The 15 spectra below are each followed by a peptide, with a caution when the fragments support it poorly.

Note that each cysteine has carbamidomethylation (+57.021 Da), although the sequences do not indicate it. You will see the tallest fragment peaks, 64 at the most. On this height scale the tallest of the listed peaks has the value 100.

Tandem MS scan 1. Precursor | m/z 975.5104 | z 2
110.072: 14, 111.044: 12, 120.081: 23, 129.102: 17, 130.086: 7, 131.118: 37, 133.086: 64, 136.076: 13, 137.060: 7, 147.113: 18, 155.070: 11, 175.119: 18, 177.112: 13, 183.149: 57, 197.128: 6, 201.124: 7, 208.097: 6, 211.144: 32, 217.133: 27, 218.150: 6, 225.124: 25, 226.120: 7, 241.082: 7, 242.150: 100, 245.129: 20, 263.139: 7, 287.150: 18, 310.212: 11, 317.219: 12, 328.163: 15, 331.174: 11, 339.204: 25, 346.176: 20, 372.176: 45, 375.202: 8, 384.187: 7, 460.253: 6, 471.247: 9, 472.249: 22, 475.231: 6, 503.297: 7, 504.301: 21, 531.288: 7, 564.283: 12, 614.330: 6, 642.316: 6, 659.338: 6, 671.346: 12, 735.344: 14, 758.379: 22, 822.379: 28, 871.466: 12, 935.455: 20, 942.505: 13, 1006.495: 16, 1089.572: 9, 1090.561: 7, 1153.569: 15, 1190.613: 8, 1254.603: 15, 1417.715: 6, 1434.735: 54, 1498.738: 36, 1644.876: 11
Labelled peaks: 147.113 -> y1, 218.150 -> y2, 460.253 -> y4, 531.288 -> y5, 735.344 -> y7, 822.379 -> y8, 935.455 -> y9, 1006.495 -> y10, 1153.569 -> y11, 1254.603 -> y12, 1498.738 -> y14, 242.150 -> b2, 339.204 -> b3, 129.102 -> y1-H2O, 130.086 -> y1-NH3, 201.124 -> y2-NH3, 614.330 -> y6-CH4SO, 671.346 -> y7-CH4SO, 758.379 -> y8-CH4SO, 871.466 -> y9-CH4SO, 942.505 -> y10-CH4SO, 1089.572 -> y11-CH4SO, 1190.613 -> y12-CH4SO, 1434.735 -> y14-CH4SO, 1644.876 -> y16-CH4SO, 225.124 -> b2-NH3, 328.163 -> int PFT-H2O, 346.176 -> int PFT, 564.283 -> int PFTFA, 120.081 -> Imm-F
Candidate: LQPLPFTFALSGM[Oxidation]ANQAK
Posterior probability: 0.99
Competing matches: n/a

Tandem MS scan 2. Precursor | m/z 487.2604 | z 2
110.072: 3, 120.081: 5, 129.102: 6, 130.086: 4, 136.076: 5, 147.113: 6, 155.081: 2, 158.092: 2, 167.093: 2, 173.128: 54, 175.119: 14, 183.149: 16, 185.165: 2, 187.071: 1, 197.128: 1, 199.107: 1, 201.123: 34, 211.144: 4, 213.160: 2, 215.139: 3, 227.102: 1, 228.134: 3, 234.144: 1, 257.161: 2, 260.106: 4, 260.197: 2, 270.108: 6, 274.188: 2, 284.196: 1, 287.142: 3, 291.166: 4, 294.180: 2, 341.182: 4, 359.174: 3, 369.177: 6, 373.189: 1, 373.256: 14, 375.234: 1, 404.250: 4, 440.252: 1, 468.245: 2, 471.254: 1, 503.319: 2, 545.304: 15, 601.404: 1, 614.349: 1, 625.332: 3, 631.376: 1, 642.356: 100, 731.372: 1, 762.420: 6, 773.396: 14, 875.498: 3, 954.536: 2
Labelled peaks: 175.119 -> y1, 274.188 -> y2, 373.256 -> y3, 545.304 -> y5, 642.356 -> y6, 773.396 -> y7, 201.123 -> b2, 158.092 -> y1-NH3, 257.161 -> y2-NH3, 471.254 -> y4-NH3, 625.332 -> y6-NH3, 173.128 -> a2, 155.081 -> int PG, 270.108 -> int PGD, 369.177 -> int PGDV, 468.245 -> int PGDVV
Candidate: SLMPGDVVR
Posterior probability: 0.99
Competing matches: n/a

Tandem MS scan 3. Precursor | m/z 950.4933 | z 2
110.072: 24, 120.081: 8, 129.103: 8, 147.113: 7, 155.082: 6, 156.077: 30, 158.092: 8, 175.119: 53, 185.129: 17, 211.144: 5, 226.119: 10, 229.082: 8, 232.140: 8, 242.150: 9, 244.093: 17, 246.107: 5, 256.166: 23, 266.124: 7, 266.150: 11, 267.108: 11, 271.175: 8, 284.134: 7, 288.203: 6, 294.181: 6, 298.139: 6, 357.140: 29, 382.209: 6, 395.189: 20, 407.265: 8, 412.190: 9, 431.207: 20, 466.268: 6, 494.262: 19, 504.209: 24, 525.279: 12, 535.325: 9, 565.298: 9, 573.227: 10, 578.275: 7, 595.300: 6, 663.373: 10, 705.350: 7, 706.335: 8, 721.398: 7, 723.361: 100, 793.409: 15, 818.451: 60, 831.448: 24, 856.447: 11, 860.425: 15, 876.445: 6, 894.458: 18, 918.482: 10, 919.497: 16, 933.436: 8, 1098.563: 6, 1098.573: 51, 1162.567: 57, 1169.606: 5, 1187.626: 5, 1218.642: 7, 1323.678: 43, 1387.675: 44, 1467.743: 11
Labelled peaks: 175.119 -> y1, 831.448 -> y8, 918.482 -> y9, 1162.567 -> y11, 1387.675 -> y14, 185.129 -> b2, 256.166 -> b3, 158.092 -> y1-NH3, 1098.573 -> y11-CH4SO, 1169.606 -> y12-CH4SO, 1323.678 -> y14-CH4SO, 1467.743 -> y16-CH4SO, 226.119 -> int PGA, 242.150 -> int ALG, 120.081 -> Imm-F
Candidate: LAALGSPGAPM[Oxidation]SPAAAFQAR
Posterior probability: 0.90
Competing matches: n/a

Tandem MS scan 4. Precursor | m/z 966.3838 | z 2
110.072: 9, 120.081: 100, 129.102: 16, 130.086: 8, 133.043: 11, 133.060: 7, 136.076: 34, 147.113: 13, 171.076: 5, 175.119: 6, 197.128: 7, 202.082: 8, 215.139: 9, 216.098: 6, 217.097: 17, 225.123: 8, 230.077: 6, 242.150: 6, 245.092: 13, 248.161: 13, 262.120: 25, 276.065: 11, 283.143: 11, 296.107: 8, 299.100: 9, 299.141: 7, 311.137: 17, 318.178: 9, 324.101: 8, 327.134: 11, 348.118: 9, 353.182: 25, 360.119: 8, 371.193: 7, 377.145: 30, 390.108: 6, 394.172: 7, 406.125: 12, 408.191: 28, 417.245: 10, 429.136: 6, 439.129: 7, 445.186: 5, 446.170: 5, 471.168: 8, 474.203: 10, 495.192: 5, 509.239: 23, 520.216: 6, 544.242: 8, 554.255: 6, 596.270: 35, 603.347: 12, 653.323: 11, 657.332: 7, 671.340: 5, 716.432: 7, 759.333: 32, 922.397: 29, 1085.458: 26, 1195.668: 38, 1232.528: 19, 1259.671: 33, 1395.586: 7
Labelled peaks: 147.113 -> y1, 248.161 -> y2, 408.191 -> y3, 509.239 -> y4, 596.270 -> y5, 759.333 -> y6, 922.397 -> y7, 1085.458 -> y8, 1232.528 -> y9, 1395.586 -> y10, 262.120 -> b2, 377.145 -> b3, 129.102 -> y1-H2O, 130.086 -> y1-NH3, 245.092 -> b2-NH3, 360.119 -> b3-NH3, 202.082 -> int ND-CO, 230.077 -> int ND, 276.065 -> int DC, 283.143 -> int YF-CO, 296.107 -> int CY-CO, 299.141 -> int YY-CO, 311.137 -> int YF, 324.101 -> int CY, 327.134 -> int YY, 390.108 -> int NDC, 439.129 -> int DCY, 471.168 -> int CYF, 474.203 -> int YFY, 120.081 -> Imm-F, 133.043 -> Imm-C(cam), 136.076 -> Imm-Y
Candidate: FNDCYFYYYSTCTK
Posterior probability: 0.99
Competing matches: n/a

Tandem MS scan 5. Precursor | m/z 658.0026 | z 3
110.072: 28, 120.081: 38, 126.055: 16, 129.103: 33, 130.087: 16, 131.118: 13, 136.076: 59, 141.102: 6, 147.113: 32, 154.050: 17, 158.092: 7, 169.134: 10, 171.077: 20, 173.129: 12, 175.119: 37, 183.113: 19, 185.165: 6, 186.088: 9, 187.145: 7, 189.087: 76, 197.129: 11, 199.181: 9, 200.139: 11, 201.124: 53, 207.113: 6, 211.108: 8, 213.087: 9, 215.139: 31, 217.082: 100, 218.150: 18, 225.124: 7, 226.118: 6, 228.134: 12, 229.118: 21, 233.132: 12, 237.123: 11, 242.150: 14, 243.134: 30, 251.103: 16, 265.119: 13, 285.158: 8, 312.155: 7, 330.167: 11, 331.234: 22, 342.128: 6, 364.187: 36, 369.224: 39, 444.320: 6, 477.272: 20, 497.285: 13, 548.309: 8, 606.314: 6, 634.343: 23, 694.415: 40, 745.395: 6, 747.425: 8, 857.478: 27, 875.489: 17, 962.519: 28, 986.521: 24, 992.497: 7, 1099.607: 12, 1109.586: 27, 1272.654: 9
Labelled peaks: 175.119 -> y1, 369.224 -> y3, 497.285 -> y4, 634.343 -> y5, 747.425 -> y6, 875.489 -> y8, 962.519 -> y9, 1109.586 -> y10, 1272.654 -> y11, 229.118 -> b2, 158.092 -> y1-NH3, 211.108 -> b2-H2O, 201.124 -> a2, 242.150 -> int GAL, 110.072 -> Imm-H, 120.081 -> Imm-F, 136.076 -> Imm-Y
Candidate: EVIQETYFSGALHQPPR
Posterior probability: 0.99
Competing matches: n/a

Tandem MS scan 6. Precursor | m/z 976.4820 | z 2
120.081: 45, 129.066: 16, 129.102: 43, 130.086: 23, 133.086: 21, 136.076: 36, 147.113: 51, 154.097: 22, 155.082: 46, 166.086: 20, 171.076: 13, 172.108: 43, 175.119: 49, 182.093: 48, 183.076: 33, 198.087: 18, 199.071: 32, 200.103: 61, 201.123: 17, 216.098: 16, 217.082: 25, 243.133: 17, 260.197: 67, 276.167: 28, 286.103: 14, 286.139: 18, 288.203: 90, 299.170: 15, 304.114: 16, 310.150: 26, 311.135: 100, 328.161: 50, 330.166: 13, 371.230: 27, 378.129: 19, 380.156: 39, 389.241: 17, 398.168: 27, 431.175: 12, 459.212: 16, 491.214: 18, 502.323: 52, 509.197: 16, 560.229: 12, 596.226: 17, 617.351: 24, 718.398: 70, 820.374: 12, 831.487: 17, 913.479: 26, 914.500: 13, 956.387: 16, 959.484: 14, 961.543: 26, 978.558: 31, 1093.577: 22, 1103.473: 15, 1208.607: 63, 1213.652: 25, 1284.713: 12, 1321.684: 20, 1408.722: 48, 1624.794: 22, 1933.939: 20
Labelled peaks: 147.113 -> y1, 260.197 -> y2, 389.241 -> y3, 502.323 -> y4, 617.351 -> y5, 718.398 -> y6, 831.487 -> y7, 978.558 -> y8, 1093.577 -> y9, 1208.607 -> y10, 1321.684 -> y11, 1408.722 -> y12, 1624.794 -> y14, 200.103 -> b2, 328.161 -> b3, 129.102 -> y1-H2O, 130.086 -> y1-NH3, 371.230 -> y3-H2O, 182.093 -> b2-H2O, 183.076 -> b2-NH3, 310.150 -> b3-H2O, 311.135 -> b3-NH3, 398.168 -> b4-NH3, 956.387 -> b9-H2O, 1103.473 -> b10-H2O, 172.108 -> a2, 198.087 -> int QS-H2O, 199.071 -> int SE-H2O, 201.123 -> int SI, 216.098 -> int QS, 217.082 -> int SE, 243.133 -> int LE, 286.103 -> int SES-H2O, 304.114 -> int SES, 330.166 -> int ESI, 378.129 -> int DDF, 431.175 -> int SIDD, 459.212 -> int TDLE, 491.214 -> int IDDF, 120.081 -> Imm-F
Candidate: QAQSESIDDFITDLELK
Posterior probability: 0.50
Competing matches: QAQSESIDDFITDLEIK (0.50)
Leucine and isoleucine cannot be told apart here.

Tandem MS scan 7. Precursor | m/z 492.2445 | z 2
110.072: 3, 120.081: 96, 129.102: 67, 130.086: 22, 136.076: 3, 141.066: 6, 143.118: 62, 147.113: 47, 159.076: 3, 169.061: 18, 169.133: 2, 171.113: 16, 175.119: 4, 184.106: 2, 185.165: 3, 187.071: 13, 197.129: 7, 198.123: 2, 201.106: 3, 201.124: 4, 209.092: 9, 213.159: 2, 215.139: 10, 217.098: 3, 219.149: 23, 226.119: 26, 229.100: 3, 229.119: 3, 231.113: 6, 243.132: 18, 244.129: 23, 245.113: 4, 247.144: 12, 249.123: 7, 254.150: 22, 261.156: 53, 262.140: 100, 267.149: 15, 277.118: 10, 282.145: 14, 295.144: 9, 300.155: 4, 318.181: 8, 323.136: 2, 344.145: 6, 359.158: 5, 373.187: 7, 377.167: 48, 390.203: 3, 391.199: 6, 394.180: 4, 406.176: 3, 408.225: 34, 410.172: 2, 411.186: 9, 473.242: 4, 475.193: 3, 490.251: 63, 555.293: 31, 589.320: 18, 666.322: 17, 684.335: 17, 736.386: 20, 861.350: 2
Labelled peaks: 147.113 -> y1, 261.156 -> y2, 408.225 -> y3, 555.293 -> y4, 684.335 -> y5, 187.071 -> b2, 300.155 -> b3, 129.102 -> y1-H2O, 130.086 -> y1-NH3, 244.129 -> y2-NH3, 391.199 -> y3-NH3, 666.322 -> y5-H2O, 169.061 -> b2-H2O, 282.145 -> b3-H2O, 411.186 -> b4-H2O, 159.076 -> a2, 390.203 -> int LEF, 120.081 -> Imm-F
Candidate: EGLEFFNK
Posterior probability: 0.99
Competing matches: n/a

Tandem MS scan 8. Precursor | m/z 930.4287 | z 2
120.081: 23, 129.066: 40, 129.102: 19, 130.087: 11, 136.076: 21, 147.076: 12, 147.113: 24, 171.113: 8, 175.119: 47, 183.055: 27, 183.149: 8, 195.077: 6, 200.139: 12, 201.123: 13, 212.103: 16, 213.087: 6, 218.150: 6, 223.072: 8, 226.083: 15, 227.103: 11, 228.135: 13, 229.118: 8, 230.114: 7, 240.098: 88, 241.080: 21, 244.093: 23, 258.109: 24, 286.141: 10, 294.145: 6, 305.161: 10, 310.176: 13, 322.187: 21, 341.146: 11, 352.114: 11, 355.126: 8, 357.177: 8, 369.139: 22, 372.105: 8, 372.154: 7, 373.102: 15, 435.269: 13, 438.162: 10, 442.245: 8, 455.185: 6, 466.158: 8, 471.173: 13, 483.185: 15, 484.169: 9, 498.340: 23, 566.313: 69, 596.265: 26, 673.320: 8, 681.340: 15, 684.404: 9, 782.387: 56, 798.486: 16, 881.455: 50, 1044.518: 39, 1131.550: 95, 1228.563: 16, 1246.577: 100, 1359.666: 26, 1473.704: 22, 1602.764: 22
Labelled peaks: 175.119 -> y1, 322.187 -> y2, 435.269 -> y3, 566.313 -> y4, 681.340 -> y5, 782.387 -> y6, 881.455 -> y7, 1044.518 -> y8, 1131.550 -> y9, 1246.577 -> y10, 1359.666 -> y11, 1473.704 -> y12, 258.109 -> b2, 305.161 -> y2-NH3, 1228.563 -> y10-H2O, 240.098 -> b2-H2O, 241.080 -> b2-NH3, 369.139 -> b3-H2O, 483.185 -> b4-H2O, 484.169 -> b4-NH3, 596.265 -> b5-H2O, 230.114 -> a2, 200.139 -> int NL-CO, 201.123 -> int VT, 226.083 -> int EN-H2O, 228.135 -> int NL, 229.118 -> int LD, 244.093 -> int EN, 357.177 -> int ENL, 372.154 -> int QEN, 120.081 -> Imm-F, 136.076 -> Imm-Y
Candidate: EQENLDSYVTDMLFR
Posterior probability: 0.99
Competing matches: n/a

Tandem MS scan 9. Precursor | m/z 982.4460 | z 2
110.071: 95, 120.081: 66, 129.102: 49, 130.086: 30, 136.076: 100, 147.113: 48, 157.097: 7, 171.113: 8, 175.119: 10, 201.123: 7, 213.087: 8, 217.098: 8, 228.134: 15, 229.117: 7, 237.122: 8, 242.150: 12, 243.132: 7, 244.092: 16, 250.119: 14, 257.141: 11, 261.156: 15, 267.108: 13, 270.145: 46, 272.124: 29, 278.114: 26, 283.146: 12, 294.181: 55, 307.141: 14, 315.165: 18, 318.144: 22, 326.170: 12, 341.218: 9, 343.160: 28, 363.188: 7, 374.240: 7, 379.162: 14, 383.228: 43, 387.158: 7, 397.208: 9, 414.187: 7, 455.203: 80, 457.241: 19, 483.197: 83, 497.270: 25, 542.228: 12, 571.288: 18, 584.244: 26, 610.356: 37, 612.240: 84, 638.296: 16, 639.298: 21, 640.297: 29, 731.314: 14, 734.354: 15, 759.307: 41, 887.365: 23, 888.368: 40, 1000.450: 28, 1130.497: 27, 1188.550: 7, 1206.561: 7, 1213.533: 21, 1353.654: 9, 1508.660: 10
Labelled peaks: 147.113 -> y1, 294.181 -> y2, 457.241 -> y3, 571.288 -> y4, 734.354 -> y5, 483.197 -> b4, 612.240 -> b5, 759.307 -> b6, 887.365 -> b7, 1000.450 -> b8, 129.102 -> y1-H2O, 130.086 -> y1-NH3, 1188.550 -> y9-NH3, 318.144 -> a3, 455.203 -> a4, 584.244 -> a5, 731.314 -> a6, 242.150 -> int QL, 243.132 -> int LE, 250.119 -> int YN-CO, 267.108 -> int HE, 278.114 -> int YN, 379.162 -> int TYN, 110.071 -> Imm-H, 120.081 -> Imm-F, 136.076 -> Imm-Y
Candidate: [Gln->pyro-Glu]-QSFHEFQLETYNYFK
Posterior probability: 0.99
Competing matches: n/a

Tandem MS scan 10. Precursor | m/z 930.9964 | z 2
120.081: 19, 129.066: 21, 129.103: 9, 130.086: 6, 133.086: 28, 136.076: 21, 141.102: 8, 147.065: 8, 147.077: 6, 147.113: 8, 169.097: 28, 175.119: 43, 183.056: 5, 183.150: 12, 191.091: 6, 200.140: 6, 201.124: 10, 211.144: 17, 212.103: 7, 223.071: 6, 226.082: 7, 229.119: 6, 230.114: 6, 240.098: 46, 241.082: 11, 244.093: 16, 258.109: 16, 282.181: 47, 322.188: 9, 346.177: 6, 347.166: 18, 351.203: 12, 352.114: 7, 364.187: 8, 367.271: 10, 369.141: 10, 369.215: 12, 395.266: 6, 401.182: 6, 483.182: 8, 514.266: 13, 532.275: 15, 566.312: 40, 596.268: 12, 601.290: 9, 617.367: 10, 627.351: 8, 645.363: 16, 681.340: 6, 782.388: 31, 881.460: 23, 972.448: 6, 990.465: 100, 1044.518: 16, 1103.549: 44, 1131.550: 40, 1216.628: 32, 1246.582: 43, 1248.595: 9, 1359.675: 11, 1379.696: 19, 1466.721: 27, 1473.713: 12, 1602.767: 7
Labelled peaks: 175.119 -> y1, 347.166 -> y3, 990.465 -> y9, 1103.549 -> y10, 1216.628 -> y11, 1379.696 -> y12, 1466.721 -> y13, 211.144 -> b2, 282.181 -> b3, 395.266 -> b4, 645.363 -> b6, 972.448 -> y9-H2O, 681.340 -> y12-H2O^2, 627.351 -> b6-H2O, 183.150 -> a2, 367.271 -> a4, 617.367 -> a6, 141.102 -> int PA-CO, 169.097 -> int PA, 201.124 -> int LS, 229.119 -> int VE, 346.177 -> int LSY-H2O, 364.187 -> int LSY, 369.215 -> int PALS, 532.275 -> int PALSY, 120.081 -> Imm-F, 136.076 -> Imm-Y
Candidate: IPALSYILPFGNVEGDR
Posterior probability: 0.99
Competing matches: n/a

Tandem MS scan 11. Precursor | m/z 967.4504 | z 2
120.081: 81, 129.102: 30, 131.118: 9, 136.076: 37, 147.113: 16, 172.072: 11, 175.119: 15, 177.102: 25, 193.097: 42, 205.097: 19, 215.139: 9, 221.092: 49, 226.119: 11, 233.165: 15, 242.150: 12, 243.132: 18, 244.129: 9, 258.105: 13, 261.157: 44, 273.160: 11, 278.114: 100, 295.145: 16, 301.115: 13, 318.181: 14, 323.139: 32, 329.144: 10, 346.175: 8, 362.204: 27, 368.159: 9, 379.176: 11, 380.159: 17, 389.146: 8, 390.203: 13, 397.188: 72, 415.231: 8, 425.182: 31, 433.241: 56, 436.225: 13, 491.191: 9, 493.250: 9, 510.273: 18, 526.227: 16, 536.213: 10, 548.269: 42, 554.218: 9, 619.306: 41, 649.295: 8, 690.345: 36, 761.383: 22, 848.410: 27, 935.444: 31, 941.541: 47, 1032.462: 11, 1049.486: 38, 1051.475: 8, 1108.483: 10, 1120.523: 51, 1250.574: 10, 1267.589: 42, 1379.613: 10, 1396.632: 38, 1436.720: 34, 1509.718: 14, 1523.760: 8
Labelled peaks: 147.113 -> y1, 261.157 -> y2, 362.204 -> y3, 433.241 -> y4, 548.269 -> y5, 619.306 -> y6, 690.345 -> y7, 761.383 -> y8, 848.410 -> y9, 935.444 -> y10, 1049.486 -> y11, 1120.523 -> y12, 1267.589 -> y13, 1396.632 -> y14, 1509.718 -> y15, 221.092 -> b2, 278.114 -> b3, 425.182 -> b4, 129.102 -> y1-H2O, 244.129 -> y2-NH3, 415.231 -> y4-H2O, 1032.462 -> y11-NH3, 1250.574 -> y13-NH3, 1379.613 -> y14-NH3, 649.295 -> b6-H2O, 193.097 -> a2, 397.188 -> a4, 177.102 -> int GF-CO, 205.097 -> int GF, 215.139 -> int IE-CO, 243.132 -> int IE, 318.181 -> int GFI, 329.144 -> int AAAD, 368.159 -> int YGF, 390.203 -> int FIE, 120.081 -> Imm-F, 136.076 -> Imm-Y
Candidate: GYGFIEFANSSAAADATNK
Posterior probability: 0.99
Competing matches: n/a

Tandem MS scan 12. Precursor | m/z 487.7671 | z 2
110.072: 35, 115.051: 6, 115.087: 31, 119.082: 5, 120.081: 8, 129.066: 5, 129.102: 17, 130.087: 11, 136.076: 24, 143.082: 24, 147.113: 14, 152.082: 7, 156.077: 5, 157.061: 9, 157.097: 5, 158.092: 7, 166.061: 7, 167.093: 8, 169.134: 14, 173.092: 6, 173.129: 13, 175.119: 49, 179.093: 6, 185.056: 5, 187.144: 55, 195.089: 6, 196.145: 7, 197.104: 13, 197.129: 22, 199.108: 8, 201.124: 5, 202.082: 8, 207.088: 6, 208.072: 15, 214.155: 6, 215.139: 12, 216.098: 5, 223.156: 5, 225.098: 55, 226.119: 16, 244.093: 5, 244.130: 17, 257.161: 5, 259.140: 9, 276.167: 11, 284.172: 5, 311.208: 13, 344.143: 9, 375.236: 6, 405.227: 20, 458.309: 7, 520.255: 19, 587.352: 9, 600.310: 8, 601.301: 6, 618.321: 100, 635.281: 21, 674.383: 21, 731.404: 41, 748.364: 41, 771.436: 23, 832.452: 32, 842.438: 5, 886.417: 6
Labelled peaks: 175.119 -> y1, 276.167 -> y2, 375.236 -> y3, 618.321 -> y5, 731.404 -> y6, 832.452 -> y7, 143.082 -> b2, 244.130 -> b3, 158.092 -> y1-NH3, 259.140 -> y2-NH3, 601.301 -> y5-NH3, 226.119 -> b3-H2O, 115.087 -> a2
Candidate: AATIENVTR
Posterior probability: 0.99
Competing matches: n/a

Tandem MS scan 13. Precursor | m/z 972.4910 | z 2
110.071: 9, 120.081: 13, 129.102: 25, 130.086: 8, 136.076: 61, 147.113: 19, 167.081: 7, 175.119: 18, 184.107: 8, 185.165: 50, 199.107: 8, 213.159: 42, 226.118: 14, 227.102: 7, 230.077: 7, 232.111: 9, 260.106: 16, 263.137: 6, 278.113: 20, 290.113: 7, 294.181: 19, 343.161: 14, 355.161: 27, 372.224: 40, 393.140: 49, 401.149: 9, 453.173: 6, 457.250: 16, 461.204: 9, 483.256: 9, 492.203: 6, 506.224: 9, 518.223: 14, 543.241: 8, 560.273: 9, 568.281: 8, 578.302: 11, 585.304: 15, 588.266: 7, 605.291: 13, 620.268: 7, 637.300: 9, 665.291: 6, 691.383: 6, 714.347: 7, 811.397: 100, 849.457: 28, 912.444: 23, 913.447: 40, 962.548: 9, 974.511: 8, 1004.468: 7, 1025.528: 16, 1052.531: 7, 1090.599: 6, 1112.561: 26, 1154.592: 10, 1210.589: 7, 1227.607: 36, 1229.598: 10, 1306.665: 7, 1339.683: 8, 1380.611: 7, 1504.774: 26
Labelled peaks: 147.113 -> y1, 294.181 -> y2, 585.304 -> y4, 714.347 -> y5, 811.397 -> y6, 912.444 -> y7, 1025.528 -> y8, 1112.561 -> y9, 1339.683 -> y11, 213.159 -> b2, 605.291 -> b5, 129.102 -> y1-H2O, 130.086 -> y1-NH3, 568.281 -> y4-NH3, 588.266 -> b5-NH3, 185.165 -> a2, 199.107 -> int TP, 227.102 -> int PE, 230.077 -> int ND, 263.137 -> int VY, 278.113 -> int YN, 343.161 -> int NDL, 355.161 -> int PEQ, 393.140 -> int YND, 506.224 -> int YNDL, 518.223 -> int PEQY, 665.291 -> int PEQYF, 120.081 -> Imm-F, 136.076 -> Imm-Y
Candidate: IVYNDLNSITPEQYFK
Posterior probability: 0.99
Competing matches: n/a

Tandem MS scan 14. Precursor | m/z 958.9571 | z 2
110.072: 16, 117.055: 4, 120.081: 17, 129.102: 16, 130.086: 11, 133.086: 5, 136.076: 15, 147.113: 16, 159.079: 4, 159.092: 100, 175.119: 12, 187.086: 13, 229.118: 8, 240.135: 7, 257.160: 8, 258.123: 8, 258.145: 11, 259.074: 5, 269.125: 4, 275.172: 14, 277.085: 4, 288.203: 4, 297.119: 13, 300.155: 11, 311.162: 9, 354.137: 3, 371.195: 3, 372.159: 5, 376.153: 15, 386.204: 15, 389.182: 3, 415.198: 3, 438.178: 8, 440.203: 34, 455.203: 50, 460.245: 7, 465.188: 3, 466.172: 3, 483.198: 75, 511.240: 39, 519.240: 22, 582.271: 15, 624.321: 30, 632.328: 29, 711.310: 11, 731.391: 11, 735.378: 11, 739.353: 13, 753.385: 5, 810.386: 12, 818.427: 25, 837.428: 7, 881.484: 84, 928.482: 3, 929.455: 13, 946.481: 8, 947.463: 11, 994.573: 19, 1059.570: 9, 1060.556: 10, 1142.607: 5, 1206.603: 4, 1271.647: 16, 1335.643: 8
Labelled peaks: 147.113 -> y1, 275.172 -> y2, 519.240 -> y4, 632.328 -> y5, 731.391 -> y6, 818.427 -> y7, 946.481 -> y8, 1059.570 -> y9, 1206.603 -> y10, 1335.643 -> y11, 297.119 -> b3, 483.198 -> b4, 582.271 -> b5, 711.310 -> b6, 129.102 -> y1-H2O, 130.086 -> y1-NH3, 257.160 -> y2-H2O, 258.145 -> y2-NH3, 386.204 -> y3-H2O, 928.482 -> y8-H2O, 929.455 -> y8-NH3, 1142.607 -> y10-CH4SO, 1271.647 -> y11-CH4SO, 465.188 -> b4-H2O, 466.172 -> b4-NH3, 269.125 -> a3, 455.203 -> a4, 229.118 -> int VE, 258.123 -> int AW, 259.074 -> int EM[Oxidation]-H2O, 277.085 -> int EM[Oxidation], 376.153 -> int VEM[Oxidation], 389.182 -> int M[Oxidation]LQ, 415.198 -> int WVE, 159.092 -> Imm-W
Candidate: [Gln->pyro-Glu]-QNAWVEM[Oxidation]LQSVLDEQK
Posterior probability: 0.99
Competing matches: n/a

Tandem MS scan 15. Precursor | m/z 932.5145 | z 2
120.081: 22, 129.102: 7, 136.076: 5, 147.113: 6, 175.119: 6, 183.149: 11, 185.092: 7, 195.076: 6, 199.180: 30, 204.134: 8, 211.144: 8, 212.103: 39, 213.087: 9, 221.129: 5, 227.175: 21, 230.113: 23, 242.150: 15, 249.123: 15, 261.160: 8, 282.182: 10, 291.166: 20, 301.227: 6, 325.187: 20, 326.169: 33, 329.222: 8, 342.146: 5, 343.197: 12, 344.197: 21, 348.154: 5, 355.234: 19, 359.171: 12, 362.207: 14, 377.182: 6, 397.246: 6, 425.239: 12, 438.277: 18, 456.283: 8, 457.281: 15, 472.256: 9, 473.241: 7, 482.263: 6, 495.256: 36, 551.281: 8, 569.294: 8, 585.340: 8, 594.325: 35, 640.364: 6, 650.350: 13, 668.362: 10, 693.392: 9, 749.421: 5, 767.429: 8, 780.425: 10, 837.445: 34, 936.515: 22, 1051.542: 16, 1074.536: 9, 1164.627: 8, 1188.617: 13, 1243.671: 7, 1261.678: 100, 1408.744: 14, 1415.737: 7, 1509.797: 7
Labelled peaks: 147.113 -> y1, 204.134 -> y2, 291.166 -> y3, 495.256 -> y5, 594.325 -> y6, 693.392 -> y7, 780.425 -> y8, 837.445 -> y9, 936.515 -> y10, 1051.542 -> y11, 1164.627 -> y12, 1261.678 -> y13, 1408.744 -> y14, 1509.797 -> y15, 227.175 -> b2, 355.234 -> b3, 456.283 -> b4, 129.102 -> y1-H2O, 1243.671 -> y13-H2O, 585.340 -> b5-H2O, 199.180 -> a2, 183.149 -> int PL-CO, 211.144 -> int PL, 212.103 -> int QT-H2O, 221.129 -> int TF-CO, 230.113 -> int QT, 242.150 -> int LQ, 249.123 -> int TF, 325.187 -> int LQT-H2O, 326.169 -> int PLD, 343.197 -> int LQT, 359.171 -> int QTF-H2O, 377.182 -> int QTF, 425.239 -> int PLDV, 473.241 -> int FPLD, 482.263 -> int PLDVG, 569.294 -> int PLDVGS, 120.081 -> Imm-F
Candidate: LLQTFPLDVGSVVGFSGK
Posterior probability: 0.99
Competing matches: n/a

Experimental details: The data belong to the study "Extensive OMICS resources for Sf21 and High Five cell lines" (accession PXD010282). The study covers Spodoptera frugiperda and Trichoplusia ni. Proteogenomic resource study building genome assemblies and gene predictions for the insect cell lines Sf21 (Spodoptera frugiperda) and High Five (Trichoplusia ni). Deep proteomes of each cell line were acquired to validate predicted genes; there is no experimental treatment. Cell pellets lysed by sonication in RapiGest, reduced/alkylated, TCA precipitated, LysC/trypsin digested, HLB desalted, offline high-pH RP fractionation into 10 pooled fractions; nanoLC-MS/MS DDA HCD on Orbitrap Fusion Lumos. Digested with trypsin. These are deconvoluted peaks, so an ion of higher charge, the precursor included, can appear at its 1+ m/z.